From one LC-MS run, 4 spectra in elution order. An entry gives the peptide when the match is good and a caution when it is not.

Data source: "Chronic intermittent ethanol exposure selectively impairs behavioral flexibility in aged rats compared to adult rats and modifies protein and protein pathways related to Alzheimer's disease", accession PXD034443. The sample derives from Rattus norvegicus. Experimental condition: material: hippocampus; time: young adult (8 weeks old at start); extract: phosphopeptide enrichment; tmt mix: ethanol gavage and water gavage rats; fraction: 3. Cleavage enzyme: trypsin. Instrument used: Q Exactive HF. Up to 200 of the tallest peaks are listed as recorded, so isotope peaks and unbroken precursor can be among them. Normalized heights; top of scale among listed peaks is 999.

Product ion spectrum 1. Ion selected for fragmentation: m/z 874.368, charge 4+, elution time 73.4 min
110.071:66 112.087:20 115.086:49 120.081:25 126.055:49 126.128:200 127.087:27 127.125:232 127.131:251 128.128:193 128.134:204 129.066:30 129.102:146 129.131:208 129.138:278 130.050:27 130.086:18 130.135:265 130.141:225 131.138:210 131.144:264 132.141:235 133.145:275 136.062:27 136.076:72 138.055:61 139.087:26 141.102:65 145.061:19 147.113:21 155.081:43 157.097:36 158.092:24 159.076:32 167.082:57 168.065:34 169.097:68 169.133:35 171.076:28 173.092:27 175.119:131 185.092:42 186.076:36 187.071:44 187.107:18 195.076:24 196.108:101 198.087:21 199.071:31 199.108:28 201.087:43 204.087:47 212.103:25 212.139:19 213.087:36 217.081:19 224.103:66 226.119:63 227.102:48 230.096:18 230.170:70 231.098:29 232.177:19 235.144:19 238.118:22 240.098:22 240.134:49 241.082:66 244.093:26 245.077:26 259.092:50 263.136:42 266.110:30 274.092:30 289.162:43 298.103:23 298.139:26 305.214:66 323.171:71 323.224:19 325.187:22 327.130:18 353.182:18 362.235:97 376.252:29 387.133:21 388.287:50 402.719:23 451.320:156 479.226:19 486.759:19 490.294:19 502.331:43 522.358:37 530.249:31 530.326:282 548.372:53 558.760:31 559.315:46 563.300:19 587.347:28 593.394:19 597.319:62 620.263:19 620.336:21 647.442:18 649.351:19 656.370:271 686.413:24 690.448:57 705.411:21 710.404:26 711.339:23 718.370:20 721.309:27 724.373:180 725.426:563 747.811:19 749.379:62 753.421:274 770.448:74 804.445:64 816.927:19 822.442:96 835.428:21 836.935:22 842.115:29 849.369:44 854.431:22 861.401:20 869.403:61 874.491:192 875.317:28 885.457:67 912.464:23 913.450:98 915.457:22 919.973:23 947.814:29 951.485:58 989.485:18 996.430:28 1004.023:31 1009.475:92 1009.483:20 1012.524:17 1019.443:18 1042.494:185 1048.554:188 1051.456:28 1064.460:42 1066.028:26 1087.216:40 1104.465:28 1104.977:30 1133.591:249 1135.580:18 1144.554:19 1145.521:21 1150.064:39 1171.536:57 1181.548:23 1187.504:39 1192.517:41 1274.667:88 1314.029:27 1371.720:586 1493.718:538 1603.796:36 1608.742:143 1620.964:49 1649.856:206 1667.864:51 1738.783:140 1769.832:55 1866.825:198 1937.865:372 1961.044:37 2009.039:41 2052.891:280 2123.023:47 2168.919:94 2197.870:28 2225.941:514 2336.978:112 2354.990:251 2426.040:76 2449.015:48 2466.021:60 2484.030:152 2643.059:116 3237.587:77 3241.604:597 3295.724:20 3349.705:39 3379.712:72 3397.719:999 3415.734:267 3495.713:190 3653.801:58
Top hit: (+304.21)-GPAGS(+79.97)PC(+57.02)EEGDDAEEDGTSDLRDEASSVTR with an M+1 precursor - 0.99
Chemical formula: C128[13C]7H215N38[15N]2O64PS
Intensity explained: 39%
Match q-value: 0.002
Interpreted peaks:
imm R-NH3	112.087
reporter	126.128
reporter	127.125
reporter	127.131
reporter	128.128
reporter	128.134
reporter	129.131
reporter	129.138
reporter	130.135
reporter	130.141
reporter	131.138
reporter	131.144
reporter	132.141
reporter	133.145
y1-NH3	158.092
y1	175.119
internal PAG	226.119
cleaved tag	305.214
b1	362.235
internal PC(+57.02)E	387.133
a3	502.331
b3	530.326
b4	587.347
y6	620.336
b5-H3PO4	656.370
y7	749.379
b6-H3PO4	753.421
y16(2+)	869.403
b7-H3PO4	913.450
b8-H3PO4	1042.494
y21-NH3(2+)	1104.465
y10	1133.591
b9-H3PO4	1171.536
y14	1493.718
y15	1608.742
y17	1866.825
y18	1937.865
y19	2052.891
y24	2643.059

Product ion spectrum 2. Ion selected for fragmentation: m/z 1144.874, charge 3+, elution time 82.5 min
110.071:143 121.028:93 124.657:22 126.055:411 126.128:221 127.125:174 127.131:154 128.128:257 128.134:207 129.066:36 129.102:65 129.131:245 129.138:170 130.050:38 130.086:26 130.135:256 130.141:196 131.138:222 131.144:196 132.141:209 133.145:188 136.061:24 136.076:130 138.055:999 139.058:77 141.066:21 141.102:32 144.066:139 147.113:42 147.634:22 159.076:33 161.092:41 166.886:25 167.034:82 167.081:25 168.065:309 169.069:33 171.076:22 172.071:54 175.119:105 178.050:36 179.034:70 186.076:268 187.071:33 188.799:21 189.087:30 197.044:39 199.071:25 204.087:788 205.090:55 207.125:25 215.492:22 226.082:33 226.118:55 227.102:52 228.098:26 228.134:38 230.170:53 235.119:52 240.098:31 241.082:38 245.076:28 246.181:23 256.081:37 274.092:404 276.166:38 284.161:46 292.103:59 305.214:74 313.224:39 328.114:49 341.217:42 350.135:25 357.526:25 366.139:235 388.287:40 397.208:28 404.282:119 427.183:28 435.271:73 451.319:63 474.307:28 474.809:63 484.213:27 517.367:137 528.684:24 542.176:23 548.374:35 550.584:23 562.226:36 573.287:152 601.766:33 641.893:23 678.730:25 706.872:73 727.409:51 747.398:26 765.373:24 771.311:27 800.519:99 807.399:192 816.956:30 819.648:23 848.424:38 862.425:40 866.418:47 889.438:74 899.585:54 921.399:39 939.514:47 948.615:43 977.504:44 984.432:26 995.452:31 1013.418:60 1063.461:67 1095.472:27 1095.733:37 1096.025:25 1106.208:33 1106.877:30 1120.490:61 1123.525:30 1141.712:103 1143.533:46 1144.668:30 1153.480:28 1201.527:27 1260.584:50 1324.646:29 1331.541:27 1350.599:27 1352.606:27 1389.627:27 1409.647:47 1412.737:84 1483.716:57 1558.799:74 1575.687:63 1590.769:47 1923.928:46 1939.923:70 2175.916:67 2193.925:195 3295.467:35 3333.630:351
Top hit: (+304.21)-VIPSVVIEPAS(+79.97)N(+0.98)HEGEEHQETTTGTETR - 0.90
Chemical formula: C135[13C]7H228N37[15N]2O57P
Intensity explained: 33%
Interpreted peaks:
imm H	110.071
reporter	126.128
reporter	127.125
reporter	127.131
reporter	128.128
reporter	128.134
reporter	129.131
reporter	129.138
reporter	130.135
reporter	130.141
reporter	131.138
reporter	131.144
reporter	132.141
reporter	133.145
y1	175.119
y2	276.166
cleaved tag	305.214
b1	404.282
b2	517.367
y7	765.373
b5	800.519
y8	866.418
b6	899.585
y16(2+)	921.399
y18-H3PO4(2+)	1013.418
y10	1123.525
b8	1141.712
y11	1260.584
y12	1389.627
y26-H3PO4(2+)	1409.647
y14	1575.687
y20-H3PO4	2193.925

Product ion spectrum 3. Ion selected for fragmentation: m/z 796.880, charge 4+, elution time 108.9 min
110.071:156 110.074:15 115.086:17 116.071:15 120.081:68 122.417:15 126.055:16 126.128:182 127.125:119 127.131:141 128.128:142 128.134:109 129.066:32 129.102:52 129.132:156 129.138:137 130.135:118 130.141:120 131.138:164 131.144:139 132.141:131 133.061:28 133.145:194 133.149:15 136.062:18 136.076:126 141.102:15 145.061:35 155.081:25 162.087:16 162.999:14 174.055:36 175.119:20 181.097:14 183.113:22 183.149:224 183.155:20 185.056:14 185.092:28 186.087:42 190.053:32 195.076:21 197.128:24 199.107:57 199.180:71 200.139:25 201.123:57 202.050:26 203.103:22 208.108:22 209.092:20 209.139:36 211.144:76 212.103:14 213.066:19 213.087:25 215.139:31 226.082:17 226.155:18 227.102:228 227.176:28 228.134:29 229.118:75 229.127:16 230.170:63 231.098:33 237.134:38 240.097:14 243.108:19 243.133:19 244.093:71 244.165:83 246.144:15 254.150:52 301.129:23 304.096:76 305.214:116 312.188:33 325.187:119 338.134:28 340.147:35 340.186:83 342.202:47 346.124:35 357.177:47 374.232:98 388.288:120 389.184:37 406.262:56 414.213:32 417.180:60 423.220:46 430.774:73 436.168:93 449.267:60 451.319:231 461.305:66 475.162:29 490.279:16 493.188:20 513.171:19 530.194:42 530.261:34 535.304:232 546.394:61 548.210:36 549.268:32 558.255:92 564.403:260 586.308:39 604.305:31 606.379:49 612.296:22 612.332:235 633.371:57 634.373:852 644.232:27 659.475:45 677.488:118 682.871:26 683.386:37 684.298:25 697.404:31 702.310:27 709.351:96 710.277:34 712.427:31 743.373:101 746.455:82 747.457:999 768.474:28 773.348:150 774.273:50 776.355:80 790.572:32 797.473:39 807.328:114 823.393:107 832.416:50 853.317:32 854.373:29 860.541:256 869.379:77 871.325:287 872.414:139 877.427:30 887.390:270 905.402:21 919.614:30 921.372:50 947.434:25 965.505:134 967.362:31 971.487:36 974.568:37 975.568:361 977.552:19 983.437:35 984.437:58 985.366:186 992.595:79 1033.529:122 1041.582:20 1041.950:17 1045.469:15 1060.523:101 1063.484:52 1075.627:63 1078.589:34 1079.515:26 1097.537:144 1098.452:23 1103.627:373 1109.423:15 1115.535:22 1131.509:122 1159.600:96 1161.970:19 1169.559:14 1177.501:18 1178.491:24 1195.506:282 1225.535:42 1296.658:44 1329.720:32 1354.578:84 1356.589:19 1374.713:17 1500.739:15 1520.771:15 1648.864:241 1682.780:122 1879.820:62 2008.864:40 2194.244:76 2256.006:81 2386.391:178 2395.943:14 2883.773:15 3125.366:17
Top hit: (+304.21)-LLSELDQQSTEM(+15.99)PRTGN(+0.98)GPVSAC(+57.02)GRC(+57.02) - 0.50; or anything else - 0.50
Interpreted peaks:
reporter	126.128
reporter	127.125
reporter	127.131
reporter	128.128
reporter	128.134
reporter	129.132
reporter	129.138
reporter	130.135
reporter	130.141
reporter	131.138
reporter	131.144
reporter	132.141
reporter	133.145
reporter	133.149
cleaved tag	305.214
y6	710.277
b4	747.457
b5	860.541
b6	975.568
a7	1075.627
b7	1103.627

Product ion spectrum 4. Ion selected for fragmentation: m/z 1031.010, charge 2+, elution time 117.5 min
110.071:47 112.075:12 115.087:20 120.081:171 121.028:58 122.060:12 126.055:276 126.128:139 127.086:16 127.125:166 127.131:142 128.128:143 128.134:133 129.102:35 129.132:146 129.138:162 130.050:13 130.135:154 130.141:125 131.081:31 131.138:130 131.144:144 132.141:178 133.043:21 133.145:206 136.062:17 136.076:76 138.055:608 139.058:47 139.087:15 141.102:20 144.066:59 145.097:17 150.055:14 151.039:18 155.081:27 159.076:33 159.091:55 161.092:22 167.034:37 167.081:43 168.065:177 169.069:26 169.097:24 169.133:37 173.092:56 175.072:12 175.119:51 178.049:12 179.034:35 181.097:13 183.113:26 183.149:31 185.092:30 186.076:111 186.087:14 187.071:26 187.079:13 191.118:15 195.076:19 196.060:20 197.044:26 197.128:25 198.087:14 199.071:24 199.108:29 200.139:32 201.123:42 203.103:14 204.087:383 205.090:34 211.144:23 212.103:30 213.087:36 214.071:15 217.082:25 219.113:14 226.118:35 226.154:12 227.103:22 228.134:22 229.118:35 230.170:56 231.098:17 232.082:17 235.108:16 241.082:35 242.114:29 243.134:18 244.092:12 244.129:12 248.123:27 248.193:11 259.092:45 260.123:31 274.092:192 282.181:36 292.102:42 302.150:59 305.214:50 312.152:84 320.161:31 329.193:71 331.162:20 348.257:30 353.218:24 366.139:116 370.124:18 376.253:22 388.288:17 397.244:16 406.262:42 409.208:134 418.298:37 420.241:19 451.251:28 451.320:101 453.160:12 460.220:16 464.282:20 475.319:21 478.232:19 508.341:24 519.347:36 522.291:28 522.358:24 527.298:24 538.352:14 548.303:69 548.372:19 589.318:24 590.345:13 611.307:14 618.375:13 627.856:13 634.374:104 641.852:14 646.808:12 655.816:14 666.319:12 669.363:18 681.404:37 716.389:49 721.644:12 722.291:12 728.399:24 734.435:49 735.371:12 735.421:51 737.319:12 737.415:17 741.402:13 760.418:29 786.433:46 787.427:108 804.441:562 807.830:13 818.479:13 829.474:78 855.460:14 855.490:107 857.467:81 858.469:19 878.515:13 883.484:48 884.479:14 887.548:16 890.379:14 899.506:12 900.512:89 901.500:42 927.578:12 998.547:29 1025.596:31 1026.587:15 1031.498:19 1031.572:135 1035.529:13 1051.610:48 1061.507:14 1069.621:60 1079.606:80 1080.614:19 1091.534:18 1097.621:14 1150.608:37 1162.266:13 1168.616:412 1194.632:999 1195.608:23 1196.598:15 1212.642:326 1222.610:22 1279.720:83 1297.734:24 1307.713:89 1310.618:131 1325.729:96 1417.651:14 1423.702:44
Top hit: (+304.21)-TIDTS(+79.97)PPVDIFATASAA - 0.99
Chemical formula: C82[13C]7H143N18[15N]2O33P
Intensity explained: 34%
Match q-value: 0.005
Cleavage: one end was not made by the enzyme
Interpreted peaks:
imm F	120.081
reporter	126.128
reporter	127.125
reporter	127.131
reporter	128.128
reporter	128.134
reporter	129.132
reporter	129.138
reporter	130.135
reporter	130.141
reporter	131.138
reporter	131.144
reporter	132.141
reporter	133.145
y2	161.092
internal ATA-H2O	226.118
internal TAS-H2O	242.114
internal ATA	244.129
y3	248.123
internal TAS	260.123
internal FAT-H2O	302.150
cleaved tag	305.214
internal FAT	320.161
internal ATAS	331.162
b1	406.262
internal PPVD	409.208
b2	519.347
internal PPVDI	522.291
b3	634.374
internal PPVDIF	669.363
b4	735.421
b5-H3PO4	804.441
b6-H3PO4	901.500
b7-H3PO4	998.547
b8-H3PO4	1097.621
b9-H3PO4	1212.642
b9	1310.618
b10-H3PO4	1325.729
b10	1423.702